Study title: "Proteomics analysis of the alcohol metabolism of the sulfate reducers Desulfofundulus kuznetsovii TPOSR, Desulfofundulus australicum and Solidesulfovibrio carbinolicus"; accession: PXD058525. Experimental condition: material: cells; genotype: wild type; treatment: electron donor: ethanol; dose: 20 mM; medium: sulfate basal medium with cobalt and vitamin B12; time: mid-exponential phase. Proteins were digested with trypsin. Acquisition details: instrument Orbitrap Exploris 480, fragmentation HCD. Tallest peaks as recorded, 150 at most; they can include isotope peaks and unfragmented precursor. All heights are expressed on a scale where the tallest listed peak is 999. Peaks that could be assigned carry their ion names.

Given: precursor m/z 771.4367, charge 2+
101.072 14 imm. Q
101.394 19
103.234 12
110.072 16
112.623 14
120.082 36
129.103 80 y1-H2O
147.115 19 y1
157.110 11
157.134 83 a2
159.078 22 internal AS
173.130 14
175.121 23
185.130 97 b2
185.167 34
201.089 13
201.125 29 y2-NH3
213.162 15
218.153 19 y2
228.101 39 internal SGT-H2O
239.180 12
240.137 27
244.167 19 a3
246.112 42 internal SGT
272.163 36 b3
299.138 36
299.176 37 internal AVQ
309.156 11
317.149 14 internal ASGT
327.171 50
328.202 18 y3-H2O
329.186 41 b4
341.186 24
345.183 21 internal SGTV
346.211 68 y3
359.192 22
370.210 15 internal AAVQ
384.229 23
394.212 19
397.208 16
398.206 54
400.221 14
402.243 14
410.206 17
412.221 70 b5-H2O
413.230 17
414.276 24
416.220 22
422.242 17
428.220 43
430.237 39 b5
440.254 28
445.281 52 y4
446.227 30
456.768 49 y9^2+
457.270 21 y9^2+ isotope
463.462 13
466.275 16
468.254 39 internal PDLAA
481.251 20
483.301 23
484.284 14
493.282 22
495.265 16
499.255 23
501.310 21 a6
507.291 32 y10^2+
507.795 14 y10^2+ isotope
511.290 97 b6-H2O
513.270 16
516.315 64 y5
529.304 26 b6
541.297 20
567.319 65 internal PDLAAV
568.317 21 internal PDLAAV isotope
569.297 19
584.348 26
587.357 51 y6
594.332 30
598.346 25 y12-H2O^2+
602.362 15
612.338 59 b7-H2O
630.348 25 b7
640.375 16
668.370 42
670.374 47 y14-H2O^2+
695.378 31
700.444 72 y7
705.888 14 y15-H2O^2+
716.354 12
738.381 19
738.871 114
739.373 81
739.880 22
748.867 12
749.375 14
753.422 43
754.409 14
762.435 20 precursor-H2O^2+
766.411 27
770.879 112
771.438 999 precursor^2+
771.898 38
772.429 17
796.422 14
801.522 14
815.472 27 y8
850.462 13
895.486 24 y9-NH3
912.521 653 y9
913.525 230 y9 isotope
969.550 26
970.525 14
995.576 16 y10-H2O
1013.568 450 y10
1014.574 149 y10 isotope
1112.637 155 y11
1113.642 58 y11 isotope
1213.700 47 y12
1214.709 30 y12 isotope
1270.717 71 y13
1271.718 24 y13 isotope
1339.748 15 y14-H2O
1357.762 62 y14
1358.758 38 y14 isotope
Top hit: LASGTVTPDLAAVQAK
Reliability: 99%
Mods: none
Share of listed intensity explained: 73%
Order taken from the database: L1-A2